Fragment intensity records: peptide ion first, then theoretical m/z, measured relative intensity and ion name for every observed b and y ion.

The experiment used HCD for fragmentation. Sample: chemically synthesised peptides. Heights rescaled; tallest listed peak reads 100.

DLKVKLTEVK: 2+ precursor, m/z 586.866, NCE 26
147.113 62 y1
229.118 16 b2
246.181 73 y2
357.213 11 b3
375.224 5 y3
456.282 27 b4
472.811 85 y8 2+
476.271 9 y4
513.813 13 b9 2+
529.353 100 y9 2+
584.377 5 b5
589.356 22 y5
697.461 5 b6
717.451 44 y6
798.508 9 b7
816.519 58 y7
927.551 35 b8
944.614 15 y8
1026.619 22 b9

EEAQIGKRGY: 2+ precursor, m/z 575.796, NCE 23
259.092 18 b2
330.130 8 b3
395.204 13 y3
411.235 9 y7 2+
446.754 100 y8 2+
456.749 22 b8 2+
458.188 24 b4
485.259 5 b9 2+
511.275 36 y9 2+
523.299 8 y4
571.272 22 b5
580.320 100 y5
693.404 44 y6
821.463 20 y7
892.500 29 y8

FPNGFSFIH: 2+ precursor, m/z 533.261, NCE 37
156.077 100 y1
245.128 6 b2
269.161 18 y2
359.171 2 b3
411.201 1 y7 2+
416.193 3 b4
416.229 5 y3
459.727 11 y8 2+
503.261 13 y4
650.293 6 b6
707.351 15 y6
821.394 20 y7
918.447 3 y8

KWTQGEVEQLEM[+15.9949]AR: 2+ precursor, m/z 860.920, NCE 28
175.119 5 y1
246.156 3 y2
315.182 18 b2
393.191 6 y3
416.229 8 b3
522.234 8 y4
544.288 5 b4
601.309 1 b5
635.318 7 y5
653.309 2 y11 2+
703.833 3 y12 2+
730.352 6 b6
763.377 10 y6
796.872 12 y13 2+
829.420 100 b7
892.419 19 y7
958.463 4 b8
991.488 15 y8
1086.521 2 b9
1120.530 6 y9
1177.552 21 y10
1199.605 2 b10
1305.610 8 y11
1328.648 2 b11
1406.658 15 y12

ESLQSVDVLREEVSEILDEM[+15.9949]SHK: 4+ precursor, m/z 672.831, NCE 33
147.113 16 y1
217.082 43 b2
330.166 14 b3
371.204 14 y3
381.658 12 y6 2+
438.200 25 y7 2+
494.742 13 y8 2+
518.239 13 y4
559.263 3 y9 2+
573.274 3 y14 3+
602.779 9 y10 2+
643.991 4 y16 3+
644.325 4 b6
647.282 31 y5
682.333 12 y17 3+
715.356 5 y18 3+
762.309 99 y6
859.407 5 y14 2+
875.393 100 y7
915.949 9 y15 2+
965.483 12 y16 2+
988.477 25 y8
1022.996 34 y17 2+
1072.531 4 y18 2+
1116.047 14 y19 2+
1117.519 11 y9
1204.551 12 y10

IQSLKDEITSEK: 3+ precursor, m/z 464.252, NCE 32
147.113 40 y1
242.150 32 b2
276.155 18 y2
329.182 10 b3
363.187 40 y3
407.719 2 b7 2+
442.266 8 b4
464.235 81 y4
475.245 73 y8 2+
531.787 19 y9 2+
575.304 100 y10 2+
577.319 27 y5
622.822 5 b11 2+
639.333 31 y11 2+
706.362 27 y6
814.430 10 b7
821.389 82 y7
949.484 47 y8
1062.568 8 y9
1149.600 2 y10

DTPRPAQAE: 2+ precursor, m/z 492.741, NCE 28
148.060 59 y1
217.082 47 b2
219.098 69 y2
347.156 3 y3
383.696 11 b7 2+
384.704 70 y7 2+
419.214 11 b8 2+
470.236 18 b4
515.246 18 y5
638.326 9 b6
671.347 4 y6
766.384 66 b7
768.400 100 y7
837.421 25 b8

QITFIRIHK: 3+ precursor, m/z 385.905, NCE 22
147.113 6 y1
242.150 2 b2
277.182 2 y4 2+
333.724 9 y5 2+
380.229 100 b6 2+
407.258 23 y6 2+
457.782 61 y7 2+
505.301 13 b8 2+
514.324 5 y8 2+
553.357 1 y4
666.441 2 y5

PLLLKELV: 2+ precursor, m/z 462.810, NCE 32
118.086 22 y1
211.144 100 b2
231.170 13 y2
324.228 39 b3
347.729 11 b6 2+
404.271 15 b7 2+
437.312 14 b4
488.308 44 y4
565.407 6 b5
601.392 33 y5
694.450 19 b6
714.476 46 y6
807.534 6 b7
827.560 22 y7

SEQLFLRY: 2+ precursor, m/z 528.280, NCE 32
182.081 6 y1
217.082 47 b2
299.671 7 y4 2+
338.182 28 y2
345.140 34 b3
420.242 2 y6 2+
451.266 38 y3
458.225 8 b4
598.335 100 y4
711.419 81 y5
839.477 74 y6
874.478 3 b7
968.520 1 y7

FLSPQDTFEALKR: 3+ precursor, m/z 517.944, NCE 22
261.160 19 b2
348.192 6 b3
554.293 2 y9 2+
602.820 31 y10 2+
646.336 100 y11 2+
702.878 6 y12 2+

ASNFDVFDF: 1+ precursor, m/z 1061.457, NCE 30
159.076 11 b2
166.086 8 y1
273.119 49 b3
281.113 15 y2
420.188 37 b4
428.182 14 y3
535.215 100 b5
634.283 49 b6

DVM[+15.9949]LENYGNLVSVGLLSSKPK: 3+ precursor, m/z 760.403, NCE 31
147.113 4 y1
215.103 34 b2
244.166 32 y2
362.138 89 b3
372.261 7 y3
415.261 3 y8 2+
459.293 9 y4
464.795 3 y9 2+
475.222 12 b4
508.311 7 y10 2+
546.325 34 y5
557.845 3 y11 2+
604.265 9 b5
659.409 29 y6
671.409 3 y13 2+
699.919 19 y14 2+
718.308 4 b6
772.493 15 y7
781.451 16 y15 2+
829.514 73 y8
838.473 28 y16 2+
881.371 6 b7
902.994 39 y17 2+
928.583 20 y9
959.536 36 y18 2+
1015.615 100 y10
1033.054 8 y19 2+
1052.435 5 b9
1114.683 42 y11
1165.519 6 b10
1227.767 11 y12
1341.810 5 y13
1398.832 13 y14
1561.895 4 y15
1675.938 3 y16